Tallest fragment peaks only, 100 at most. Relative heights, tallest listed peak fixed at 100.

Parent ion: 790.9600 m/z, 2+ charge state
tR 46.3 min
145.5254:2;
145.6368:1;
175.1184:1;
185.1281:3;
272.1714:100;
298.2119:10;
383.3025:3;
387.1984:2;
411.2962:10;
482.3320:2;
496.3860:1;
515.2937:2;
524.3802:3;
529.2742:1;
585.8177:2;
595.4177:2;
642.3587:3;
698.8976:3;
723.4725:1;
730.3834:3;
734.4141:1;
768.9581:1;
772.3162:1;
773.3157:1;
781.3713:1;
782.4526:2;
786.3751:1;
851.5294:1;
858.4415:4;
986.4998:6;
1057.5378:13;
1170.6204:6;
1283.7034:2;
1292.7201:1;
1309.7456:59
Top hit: LALLIAQQSQKDPR (0.99)
Elemental formula: C69H121N21O21
Monoisotopic mass: 1579.9046 Da
Cleavages seen: 12 of 13
Organism: Schizosaccharomyces pombe
Neutral mass: 1579.905 Da
Residues whose order the peaks leave open: S9-Q10
Peak assignments: 272.1714: y2 | 1309.7456: b12 | 1057.5378: y9 | 411.2962: b4 | 298.2119: b3 | 1170.6204: y10 | 986.4998: y8 | 858.4415: y7 | 698.8976: y12^2 | 524.3802: b5 | 730.3834: y6 | 642.3587: y11^2 | 383.3025: a4 | 185.1281: b2 | 782.4526: prec-NH3^2 | 595.4177: b6 | 1283.7034: y11 | 387.1984: y3 | 585.8177: y10^2 | 515.2937: y4 | 1292.7201: b12-NH3 | 734.4141: y13^2 | 723.4725: b7 | 175.1184: y1 | 851.5294: b8 | 496.3860: a5 | 529.2742: y9^2

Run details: The material is from Schizosaccharomyces pombe. Sample conditions: strain: h- cwf28-TAP::KanMX4; genotype: Cwf28 C-terminally TAP-tagged; material: tandem affinity purification eluate from cells; treatment: bait: Cwf28-TAP; medium: YE + 5S, 32 °C; extract: tandem affinity purification, tryptic digest. Cleaved with trypsin. Spectra were acquired by HCD fragmentation; the instrument was LTQ Orbitrap Elite.